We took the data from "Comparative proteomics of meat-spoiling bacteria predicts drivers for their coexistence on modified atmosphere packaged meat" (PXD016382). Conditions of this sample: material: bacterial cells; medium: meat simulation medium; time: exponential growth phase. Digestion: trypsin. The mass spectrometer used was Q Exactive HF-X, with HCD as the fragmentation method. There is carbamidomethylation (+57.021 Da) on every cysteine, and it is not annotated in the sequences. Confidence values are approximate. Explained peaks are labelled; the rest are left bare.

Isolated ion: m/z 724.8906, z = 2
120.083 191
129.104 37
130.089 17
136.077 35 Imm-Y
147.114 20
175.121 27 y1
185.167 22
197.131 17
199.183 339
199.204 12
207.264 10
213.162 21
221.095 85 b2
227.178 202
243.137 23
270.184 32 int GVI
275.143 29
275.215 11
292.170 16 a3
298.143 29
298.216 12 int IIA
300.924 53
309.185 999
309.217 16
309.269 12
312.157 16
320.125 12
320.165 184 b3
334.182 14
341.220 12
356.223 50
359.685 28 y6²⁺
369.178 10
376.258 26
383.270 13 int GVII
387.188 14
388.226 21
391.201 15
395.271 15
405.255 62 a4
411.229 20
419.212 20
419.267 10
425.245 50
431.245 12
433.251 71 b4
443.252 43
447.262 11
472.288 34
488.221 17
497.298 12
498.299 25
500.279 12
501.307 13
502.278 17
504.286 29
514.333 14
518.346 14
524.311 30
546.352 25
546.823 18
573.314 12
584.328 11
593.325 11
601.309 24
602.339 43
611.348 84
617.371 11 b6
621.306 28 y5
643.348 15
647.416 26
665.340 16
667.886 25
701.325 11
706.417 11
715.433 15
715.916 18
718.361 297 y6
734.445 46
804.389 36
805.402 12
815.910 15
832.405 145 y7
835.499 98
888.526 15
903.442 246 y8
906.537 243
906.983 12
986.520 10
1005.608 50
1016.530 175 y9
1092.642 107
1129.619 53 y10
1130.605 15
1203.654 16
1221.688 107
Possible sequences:
1) YGVIIANPPYGER (confidence 99%)
Error: +14.3 ppm | Bond coverage: 8 of 12 | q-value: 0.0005 | Order not fixed by the main ion series: Y1-G2, P9-E12